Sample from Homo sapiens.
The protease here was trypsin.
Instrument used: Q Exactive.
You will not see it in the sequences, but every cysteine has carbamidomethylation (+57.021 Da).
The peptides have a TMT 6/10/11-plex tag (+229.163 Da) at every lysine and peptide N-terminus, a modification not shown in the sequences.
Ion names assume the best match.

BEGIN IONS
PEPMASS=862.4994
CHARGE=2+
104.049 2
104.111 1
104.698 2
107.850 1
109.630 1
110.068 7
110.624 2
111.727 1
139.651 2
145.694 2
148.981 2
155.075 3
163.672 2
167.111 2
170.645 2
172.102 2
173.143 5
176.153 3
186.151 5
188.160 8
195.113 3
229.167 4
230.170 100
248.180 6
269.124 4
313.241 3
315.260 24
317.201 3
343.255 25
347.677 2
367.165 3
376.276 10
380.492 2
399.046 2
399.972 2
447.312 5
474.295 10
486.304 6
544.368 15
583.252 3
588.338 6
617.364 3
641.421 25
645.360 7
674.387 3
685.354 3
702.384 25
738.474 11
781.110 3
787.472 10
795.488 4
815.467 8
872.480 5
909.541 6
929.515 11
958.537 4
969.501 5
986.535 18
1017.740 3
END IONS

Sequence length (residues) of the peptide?
14 residues long.

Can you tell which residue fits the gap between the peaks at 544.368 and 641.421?
Peak-to-peak difference 97.053; matches proline (P), residue mass 97.053.

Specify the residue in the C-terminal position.
That is lysine (K).

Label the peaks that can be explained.
* 376.276 = y1
* 447.312 = y2
* 544.368 = y3
* 641.421 = y4
* 738.474 = y5
* 795.488 = y6
* 909.541 = y8
* 343.255 = b1
* 474.295 = b2
* 588.338 = b3
* 645.360 = b4
* 702.384 = b5
* 815.467 = b6
* 872.480 = b7
* 929.515 = b8
* 986.535 = b9
* 685.354 = b5-NH3
* 969.501 = b9-NH3
* 315.260 = a1
* 617.364 = a4
* 674.387 = a5
* 787.472 = a6
* 958.537 = a9
* 195.113 = internal PP
* 269.124 = internal GGGP
* 230.170 = cleaved tag

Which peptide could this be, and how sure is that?
IMNGGIGGGPPPAK - 99%